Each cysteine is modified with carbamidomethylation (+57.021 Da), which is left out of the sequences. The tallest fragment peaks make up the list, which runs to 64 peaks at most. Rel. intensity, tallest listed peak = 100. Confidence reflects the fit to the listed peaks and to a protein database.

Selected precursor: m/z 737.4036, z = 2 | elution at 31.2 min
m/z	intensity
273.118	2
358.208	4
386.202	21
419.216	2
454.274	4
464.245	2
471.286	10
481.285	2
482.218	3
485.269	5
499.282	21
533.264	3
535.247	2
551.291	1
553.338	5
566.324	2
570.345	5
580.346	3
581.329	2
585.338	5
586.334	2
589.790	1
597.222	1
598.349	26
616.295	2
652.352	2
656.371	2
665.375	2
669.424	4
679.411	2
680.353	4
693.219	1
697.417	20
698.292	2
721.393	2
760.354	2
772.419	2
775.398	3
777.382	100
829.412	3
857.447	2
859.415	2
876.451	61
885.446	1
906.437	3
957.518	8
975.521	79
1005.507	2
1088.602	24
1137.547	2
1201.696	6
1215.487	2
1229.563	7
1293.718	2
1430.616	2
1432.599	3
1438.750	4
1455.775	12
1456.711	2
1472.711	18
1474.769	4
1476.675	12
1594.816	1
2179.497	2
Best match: GSQLIVVPFNQGSK [0.99]
Molecular formula: C66H108N18O20; Monoisotopic mass: 1472.7987 Da; Share of listed intensity explained: 74%; Cleavages seen: 8 of 13; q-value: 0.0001; Stretches of unproven order: G1-S2, P8-F9, Q11-K14
What each peak is:
273.118	2	b3
358.208	4	a4
386.202	21	b4
419.216	2	y4
454.274	4	n/a
464.245	2	n/a
471.286	10	a5
481.285	2	n/a
482.218	3	n/a
485.269	5	n/a
499.282	21	b5
533.264	3	y5
535.247	2	n/a
551.291	1	n/a
553.338	5	n/a
566.324	2	n/a
570.345	5	n/a
580.346	3	b6-H2O
581.329	2	b6-NH3
585.338	5	n/a
586.334	2	n/a
589.790	1	n/a
597.222	1	n/a
598.349	26	b6
616.295	2	n/a
652.352	2	n/a
656.371	2	y12-H2O^2+
665.375	2	y12^2+
669.424	4	a7
679.411	2	b7-H2O
680.353	4	n/a
693.219	1	n/a
697.417	20	b7
698.292	2	n/a
721.393	2	n/a
760.354	2	y7-NH3
772.419	2	n/a
775.398	3	n/a
777.382	100	y7
829.412	3	n/a
857.447	2	n/a
859.415	2	y8-NH3
876.451	61	y8
885.446	1	n/a
906.437	3	n/a
957.518	8	y9-H2O
975.521	79	y9
1005.507	2	n/a
1088.602	24	y10
1137.547	2	n/a
1201.696	6	y11
1215.487	2	n/a
1229.563	7	n/a
1293.718	2	n/a
1430.616	2	n/a
1432.599	3	n/a
1438.750	4	n/a
1455.775	12	n/a
1456.711	2	n/a
1472.711	18	n/a
1474.769	4	n/a
1476.675	12	n/a
1594.816	1	n/a
2179.497	2	n/a
Likely also present: DIELVMQQASVSR [z=2] - 775.398 [y7] | 829.412 [b7] | 906.437 [y8] | 1005.507 [y9]

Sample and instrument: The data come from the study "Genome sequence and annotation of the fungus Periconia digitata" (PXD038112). The sample derives from Periconia digitata. Sample details: strain: Y3 (CNCM I-4278); material: mycelium. Enzyme used for proteolysis: trypsin. Note that the instrument was timsTOF Pro.